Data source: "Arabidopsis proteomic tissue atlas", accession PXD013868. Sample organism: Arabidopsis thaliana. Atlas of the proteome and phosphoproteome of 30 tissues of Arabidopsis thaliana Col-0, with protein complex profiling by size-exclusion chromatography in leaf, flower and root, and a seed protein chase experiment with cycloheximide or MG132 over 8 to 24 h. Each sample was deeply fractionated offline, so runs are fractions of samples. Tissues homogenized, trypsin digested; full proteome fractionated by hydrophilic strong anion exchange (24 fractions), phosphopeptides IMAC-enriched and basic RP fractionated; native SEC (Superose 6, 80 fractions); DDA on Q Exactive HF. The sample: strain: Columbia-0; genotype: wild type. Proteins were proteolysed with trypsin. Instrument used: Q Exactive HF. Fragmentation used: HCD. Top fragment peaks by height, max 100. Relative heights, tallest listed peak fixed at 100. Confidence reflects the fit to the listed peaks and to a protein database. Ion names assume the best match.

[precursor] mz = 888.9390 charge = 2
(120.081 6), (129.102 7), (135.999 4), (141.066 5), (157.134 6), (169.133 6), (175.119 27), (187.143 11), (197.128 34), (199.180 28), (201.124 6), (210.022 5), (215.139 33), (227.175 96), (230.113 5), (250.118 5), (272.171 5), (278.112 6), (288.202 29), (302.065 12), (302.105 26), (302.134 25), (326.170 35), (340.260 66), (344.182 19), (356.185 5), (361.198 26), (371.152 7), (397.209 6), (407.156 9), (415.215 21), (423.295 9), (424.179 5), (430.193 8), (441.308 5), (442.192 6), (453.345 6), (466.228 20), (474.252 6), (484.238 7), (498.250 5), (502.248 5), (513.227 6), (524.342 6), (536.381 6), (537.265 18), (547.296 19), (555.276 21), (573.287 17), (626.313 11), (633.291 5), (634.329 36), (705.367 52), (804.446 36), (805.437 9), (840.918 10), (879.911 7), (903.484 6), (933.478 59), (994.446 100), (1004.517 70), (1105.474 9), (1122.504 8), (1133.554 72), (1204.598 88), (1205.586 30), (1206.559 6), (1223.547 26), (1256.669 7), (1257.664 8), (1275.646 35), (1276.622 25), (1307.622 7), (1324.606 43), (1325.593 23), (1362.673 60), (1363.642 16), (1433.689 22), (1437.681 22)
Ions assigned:
175.119	y_1
187.143	a_2
197.128	b_2-18
215.139	b_2
230.113	internal ASA
302.134	internal TEA
326.170	b_3-18
344.182	b_3
361.198	y_2
397.209	b_4-18
415.215	b_4
474.252	a_5
484.238	b_5-18
502.248	b_5
547.296	y_4
555.276	b_6-18
573.287	b_6
626.313	b_7-18
634.329	y_5
705.367	y_6
804.446	y_7
933.478	y_8
1004.517	y_9
1133.554	y_10
1204.598	y_11
1275.646	y_12
1362.673	y_13
1433.689	y_14
Candidates, best first:
1. LTEASAAEAEVASSVWR 0.99
Elemental formula: C76H121N21O28
Theoretical neutral mass: 1775.8690 Da
Intensity explained: 52%
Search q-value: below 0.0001
Residues the ladder does not order: L1-T2, S14-V15